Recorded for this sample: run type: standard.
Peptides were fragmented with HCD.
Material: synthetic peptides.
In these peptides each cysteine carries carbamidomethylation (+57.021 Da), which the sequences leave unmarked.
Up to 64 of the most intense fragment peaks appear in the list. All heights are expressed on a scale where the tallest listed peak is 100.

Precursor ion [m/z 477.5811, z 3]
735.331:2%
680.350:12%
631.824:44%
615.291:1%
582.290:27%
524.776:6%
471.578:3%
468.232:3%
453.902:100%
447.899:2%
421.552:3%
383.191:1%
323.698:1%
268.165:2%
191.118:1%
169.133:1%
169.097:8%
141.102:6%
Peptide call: APVDLCETEKLR
Certainty: confident
Lower-ranked matches: none close
Chemical formula: C60H103N17O21S
Precursor mass error: -1.4 ppm
Intensity explained: 97%
Backbone bonds with an ion: 6 of 11
Order not fixed by the main ion series: C6-E7, T8-R12
Assigned peaks:
- 453.902: y11 3+
- 631.824: y10 2+
- 582.290: y9 2+
- 680.350: y11 2+
- 169.097: b2
- 141.102: a2
- 524.776: y8 2+
- 471.578: precursor-H2O 3+
- 468.232: y7 2+
- 421.552: y10 3+
- 268.165: b3
- 323.698: y5 2+
- 383.191: b4